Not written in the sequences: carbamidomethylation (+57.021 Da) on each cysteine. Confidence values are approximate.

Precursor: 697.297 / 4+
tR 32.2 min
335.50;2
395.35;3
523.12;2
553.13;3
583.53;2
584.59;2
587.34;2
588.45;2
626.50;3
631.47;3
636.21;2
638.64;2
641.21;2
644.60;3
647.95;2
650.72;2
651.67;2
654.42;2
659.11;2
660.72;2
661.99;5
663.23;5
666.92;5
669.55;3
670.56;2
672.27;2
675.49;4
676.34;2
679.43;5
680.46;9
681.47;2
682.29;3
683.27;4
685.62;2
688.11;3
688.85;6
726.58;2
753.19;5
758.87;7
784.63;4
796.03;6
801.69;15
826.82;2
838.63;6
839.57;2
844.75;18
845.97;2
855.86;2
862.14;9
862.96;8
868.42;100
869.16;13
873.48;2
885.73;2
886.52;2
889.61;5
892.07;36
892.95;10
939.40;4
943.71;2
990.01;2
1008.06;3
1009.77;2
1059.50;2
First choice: IAAEEEEENDGHYQEEEDGGAHSLK
ID confidence: 0.98
PTMs: none | Chemical formula: C114H168N32O50 | Calculated monoisotopic mass: 2785.1587 Da | Cleavages seen: 7 of 24 | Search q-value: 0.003 | Protein: Autophagy-related protein 2 homolog B (Atg2b, Q80XK6) | Species: Mus musculus | Measured neutral mass: 2785.159 Da | Residues the ladder does not order: E8-N9, D10-D18, G19-K25
Matched peaks: 868.42 is y23^3, 892.07 is y24^3, 844.75 is y22^3, 801.69 is y21^3, 862.14 is y23-H2O^3, 669.55 is y7, 1008.06 is y18^2, 886.52 is y16^2

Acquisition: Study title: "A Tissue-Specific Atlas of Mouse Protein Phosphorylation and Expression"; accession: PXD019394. Organism of origin: Mus musculus. The sample: run type: fraction series; material: brain; extract: whole proteome, in-gel tryptic digest; fraction: 2. The digest was prepared with trypsin. Instrument: LTQ Orbitrap; fragmentation: CID. Low-resolution MS/MS; allow 0.5 m/z on fragment masses.